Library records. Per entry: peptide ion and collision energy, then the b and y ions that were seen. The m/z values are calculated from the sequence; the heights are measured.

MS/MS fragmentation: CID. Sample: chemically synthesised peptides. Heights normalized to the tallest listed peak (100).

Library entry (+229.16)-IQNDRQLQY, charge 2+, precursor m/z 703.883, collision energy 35
310.140 | 4 y2
343.254 | 32 b1
411.709 | 1 y6^2+
428.746 | 21 b5^2+
471.313 | 25 b2
492.775 | 17 b6^2+
532.760 | 2 y8^2+
549.317 | 32 b7^2+
551.282 | 2 y4
585.356 | 16 b3
613.346 | 100 b8^2+
700.383 | 4 b4
707.383 | 7 y5
822.410 | 8 y6
856.484 | 10 b5
936.453 | 13 y7
984.542 | 3 b6
1064.512 | 38 y8
1097.626 | 12 b7

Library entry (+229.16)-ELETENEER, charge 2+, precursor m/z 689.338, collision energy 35
274.127 | 2 y4^2+
304.162 | 67 y2
338.648 | 6 y5^2+
359.213 | 43 b1
389.172 | 5 y6^2+
433.204 | 11 y3
453.694 | 2 y7^2+
472.297 | 32 b2
510.236 | 2 y8^2+
547.247 | 60 y4
601.339 | 67 b3
676.290 | 10 y5
702.387 | 14 b4
777.337 | 44 y6
831.430 | 57 b5
906.380 | 25 y7
945.473 | 21 b6
1019.464 | 48 y8
1074.515 | 100 b7
1203.558 | 83 b8

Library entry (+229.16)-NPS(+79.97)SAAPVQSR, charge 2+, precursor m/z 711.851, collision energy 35
262.151 | 4 y2
344.213 | 100 b1
390.210 | 6 y3
441.266 | 3 b2
489.278 | 2 y4
491.721 | 3 y9^2+
540.248 | 4 y10^2+
586.331 | 85 y5
608.264 | 5 b3
657.368 | 35 y6
695.296 | 10 b4
728.405 | 13 y7
766.333 | 16 b5
815.437 | 61 y8
837.371 | 52 b6
934.423 | 1 b7
982.435 | 58 y9
1033.492 | 7 b8
1079.488 | 38 y10
1161.550 | 3 b9
1248.582 | 2 b10

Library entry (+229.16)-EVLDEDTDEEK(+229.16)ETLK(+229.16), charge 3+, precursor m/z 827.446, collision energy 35
295.707 | 1 y3^2+
359.213 | 15 b1
360.229 | 3 y4^2+
376.276 | 33 y1
458.281 | 16 b2
489.360 | 9 y2
538.858 | 25 y5^2+
571.365 | 11 b3
590.407 | 18 y3
603.379 | 25 y6^2+
667.900 | 76 y7^2+
686.392 | 57 b4
719.450 | 16 y4
725.414 | 9 y8^2+
775.938 | 100 y9^2+
815.435 | 20 b5
833.451 | 1 y10^2+
881.443 | 14 b11^2+
897.972 | 65 y11^2+
930.462 | 48 b6
945.965 | 20 b12^2+
955.486 | 17 y12^2+
996.489 | 9 b13^2+
1012.028 | 22 y13^2+
1031.509 | 6 b7
1053.031 | 20 b14^2+
1061.562 | 26 y14^2+
1076.708 | 7 y5
1146.536 | 44 b8
1205.751 | 2 y6
1275.579 | 12 b9
1404.622 | 5 b10
1550.868 | 1 y9

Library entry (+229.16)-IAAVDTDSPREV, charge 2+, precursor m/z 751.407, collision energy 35
343.254 | 10 b1
403.230 | 2 y3
414.291 | 9 b2
485.328 | 12 b3
500.283 | 8 y4
584.397 | 10 b4
587.315 | 100 y5
628.346 | 11 b10^2+
692.867 | 10 b11^2+
699.424 | 58 b5
702.342 | 36 y6
800.472 | 3 b6
803.389 | 46 y7
915.498 | 85 b7
918.416 | 7 y8
1002.531 | 11 b8
1017.485 | 6 y9
1088.522 | 8 y10
1159.559 | 19 y11

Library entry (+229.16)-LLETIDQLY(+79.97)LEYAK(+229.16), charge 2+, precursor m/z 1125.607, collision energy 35
343.254 | 12 b1
376.276 | 30 y1
447.313 | 14 y2
456.338 | 15 b2
585.381 | 33 b3
604.812 | 1 y7^2+
610.376 | 22 y3
686.429 | 22 b4
726.355 | 2 y9^2+
739.419 | 17 y4
782.897 | 7 y10^2+
799.513 | 27 b5
833.421 | 5 y11^2+
852.503 | 31 y5
897.942 | 6 y12^2+
914.540 | 100 b6
954.484 | 5 y13^2+
1042.598 | 39 b7
1095.532 | 70 y6
1155.682 | 28 b8
1208.617 | 24 y7
1336.675 | 11 y8
1398.712 | 16 b9
1451.702 | 47 y9
1511.796 | 12 b10
1564.786 | 15 y10
1640.839 | 15 b11
1665.834 | 22 y11
1794.876 | 6 y12
1803.902 | 9 b12
1874.939 | 14 b13
1907.960 | 10 y13

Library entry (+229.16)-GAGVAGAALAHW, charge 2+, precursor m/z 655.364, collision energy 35
342.156 | 25 y2
358.229 | 1 b2
413.193 | 7 y3
415.250 | 1 b3
514.319 | 6 b4
526.277 | 4 y4
553.319 | 66 b11^2+
585.356 | 5 b5
597.314 | 3 y5
642.377 | 5 b6
713.414 | 13 b7
725.373 | 2 y7
784.451 | 34 b8
796.410 | 3 y8
897.536 | 37 b9
952.500 | 1 y10
968.573 | 100 b10

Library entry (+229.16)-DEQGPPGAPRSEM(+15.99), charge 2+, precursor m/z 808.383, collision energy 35
345.197 | 75 b1
474.240 | 50 b2
571.767 | 12 y11^2+
602.298 | 50 b3
617.823 | 25 b10^2+
635.282 | 25 y5
659.320 | 62 b4
661.339 | 12 b11^2+
725.860 | 100 b12^2+
756.373 | 12 b5
910.447 | 25 b7
957.446 | 38 y9
981.484 | 100 b8
1014.467 | 25 y10
1078.537 | 12 b9
1271.568 | 25 y12

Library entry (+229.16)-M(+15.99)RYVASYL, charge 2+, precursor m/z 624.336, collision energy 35
295.165 | 37 y2
377.206 | 5 b1
382.197 | 6 y3
398.223 | 22 b4^2+
433.741 | 26 b5^2+
436.237 | 11 y7^2+
453.234 | 6 y4
477.257 | 18 b6^2+
533.307 | 10 b2
552.303 | 3 y5
558.789 | 100 b7^2+
696.370 | 4 b3
715.366 | 8 y6
795.438 | 14 b4
866.476 | 21 b5
871.467 | 25 y7
953.508 | 25 b6
1116.571 | 10 b7

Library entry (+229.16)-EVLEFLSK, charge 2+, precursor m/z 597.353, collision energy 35
234.145 | 29 y2
347.229 | 10 y3
359.213 | 7 b1
458.281 | 12 b2
494.297 | 37 y4
571.365 | 19 b3
623.340 | 3 y5
700.408 | 100 b4
736.424 | 3 y6
835.492 | 4 y7
847.476 | 93 b5
960.560 | 64 b6
1047.592 | 26 b7

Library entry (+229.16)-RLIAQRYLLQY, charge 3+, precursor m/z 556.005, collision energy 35
182.081 | 8 y1
306.723 | 2 b3^2+
310.140 | 2 y2
342.242 | 2 b4^2+
406.271 | 10 b5^2+
484.322 | 10 b6^2+
499.355 | 2 b2
527.788 | 6 y8^2+
536.308 | 4 y4
565.853 | 4 b7^2+
622.395 | 12 b8^2+
678.938 | 60 b9^2+
742.967 | 100 b10^2+

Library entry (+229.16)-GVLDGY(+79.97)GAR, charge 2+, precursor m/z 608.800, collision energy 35
175.119 | 4 y1
246.156 | 2 y2
287.192 | 12 b1
303.178 | 3 y3
359.631 | 2 y6^2+
386.260 | 23 b2
499.344 | 20 b3
546.207 | 7 y4
603.229 | 39 y5
614.371 | 100 b4
671.393 | 7 b5
718.256 | 13 y6
831.340 | 15 y7
914.422 | 8 b6
930.408 | 4 y8
971.444 | 9 b7
1042.481 | 19 b8